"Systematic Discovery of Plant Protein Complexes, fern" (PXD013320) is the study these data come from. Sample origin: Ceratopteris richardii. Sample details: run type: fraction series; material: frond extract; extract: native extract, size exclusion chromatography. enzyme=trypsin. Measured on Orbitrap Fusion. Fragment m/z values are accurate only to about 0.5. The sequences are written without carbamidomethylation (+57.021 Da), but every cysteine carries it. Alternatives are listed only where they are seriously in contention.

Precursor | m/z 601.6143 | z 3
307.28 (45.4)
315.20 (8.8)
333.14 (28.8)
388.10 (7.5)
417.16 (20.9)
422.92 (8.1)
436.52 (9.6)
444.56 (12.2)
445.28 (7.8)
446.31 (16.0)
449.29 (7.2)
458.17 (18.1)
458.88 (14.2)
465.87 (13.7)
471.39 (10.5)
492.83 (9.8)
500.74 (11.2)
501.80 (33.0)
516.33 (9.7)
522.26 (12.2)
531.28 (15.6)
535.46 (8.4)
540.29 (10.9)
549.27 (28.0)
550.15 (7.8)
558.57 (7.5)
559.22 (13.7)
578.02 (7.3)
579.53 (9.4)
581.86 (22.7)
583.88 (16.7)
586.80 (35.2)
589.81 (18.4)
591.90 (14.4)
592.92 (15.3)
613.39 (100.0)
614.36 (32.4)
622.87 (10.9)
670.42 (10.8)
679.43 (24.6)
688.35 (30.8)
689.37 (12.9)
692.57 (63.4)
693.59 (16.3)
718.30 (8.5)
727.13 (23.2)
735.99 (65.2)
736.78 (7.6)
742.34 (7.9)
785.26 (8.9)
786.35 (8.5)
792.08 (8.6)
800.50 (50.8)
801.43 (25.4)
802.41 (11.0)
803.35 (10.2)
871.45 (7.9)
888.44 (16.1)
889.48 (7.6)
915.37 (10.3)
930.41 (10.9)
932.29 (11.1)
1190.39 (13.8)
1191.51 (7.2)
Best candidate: EYHMIEEEEPVLER
Conf.: highly likely, 90%
PTMs: none
Formula: C78H119N19O28S
Calculated monoisotopic mass: 1801.8193 Da
Cleavages seen: 7 of 13
Source protein: Nucleosome assembly protein (KP509_17G078800, A0A8T2SZV1)
Protein positions: 190-203
Organism: Ceratopteris richardii
Neutral mass: 1801.821 Da
Peak annotations: 307.28 is y5++, 417.16 is y3, 436.52 is y7++, 500.74 is y8++, 516.33 is y4, 522.26 is b8-H2O++, 531.28 is b8++, 558.57 is y13+++, 586.80 is b9-H2O++, 613.39 is y5, 614.36 is y5 M+1, 742.34 is y6, 785.26 is b6-H2O, 871.45 is y7, 932.29 is b7, 1190.39 is b9, 1191.51 is b9 M+1